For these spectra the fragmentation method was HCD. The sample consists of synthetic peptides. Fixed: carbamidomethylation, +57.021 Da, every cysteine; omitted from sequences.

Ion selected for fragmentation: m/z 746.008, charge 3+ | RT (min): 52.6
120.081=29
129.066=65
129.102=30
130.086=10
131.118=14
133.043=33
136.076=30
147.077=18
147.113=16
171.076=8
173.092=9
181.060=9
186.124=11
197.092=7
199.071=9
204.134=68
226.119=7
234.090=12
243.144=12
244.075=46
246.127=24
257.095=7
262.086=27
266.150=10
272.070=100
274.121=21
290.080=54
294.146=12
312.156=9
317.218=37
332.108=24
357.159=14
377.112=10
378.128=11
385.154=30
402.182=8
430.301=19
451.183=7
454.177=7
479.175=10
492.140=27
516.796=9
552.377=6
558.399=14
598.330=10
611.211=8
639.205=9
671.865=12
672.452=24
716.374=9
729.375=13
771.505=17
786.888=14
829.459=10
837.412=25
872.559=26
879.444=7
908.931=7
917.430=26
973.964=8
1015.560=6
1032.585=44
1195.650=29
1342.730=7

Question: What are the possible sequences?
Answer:
* ECLCTDDFYCTVNKLLGK: 99%

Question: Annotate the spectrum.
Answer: 147.113: y1, 204.134: y2, 317.218: y3, 430.301: y4, 558.399: y5, 771.505: y7, 872.559: y8, 1032.585: y9, 516.796: y9²⁺, 1195.650: y10, 598.330: y10²⁺, 1342.730: y11, 671.865: y11²⁺, 729.375: y12²⁺, 786.888: y13²⁺, 837.412: y14²⁺, 917.430: y15²⁺, 973.964: y16²⁺, 290.080: b2, 129.102: y1-H2O, 130.086: y1-NH3, 186.124: y2-H2O, 1015.560: y9-NH3, 272.070: b2-H2O, 385.154: b3-H2O, 262.086: a2, 243.144: internal NK, 246.127: internal CL-CO, 274.121: internal CL, 332.108: internal TDD, 377.112: internal CTD, 378.128: internal DDF, 479.175: internal TDDF, 492.140: internal CTDD, 120.081: Imm-F, 133.043: Imm-C(cam), 136.076: Imm-Y

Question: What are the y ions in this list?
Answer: y1, y2, y3, y4, y5, y7, y8, y9, y10, y11, y12, y13, y14, y15 and y16.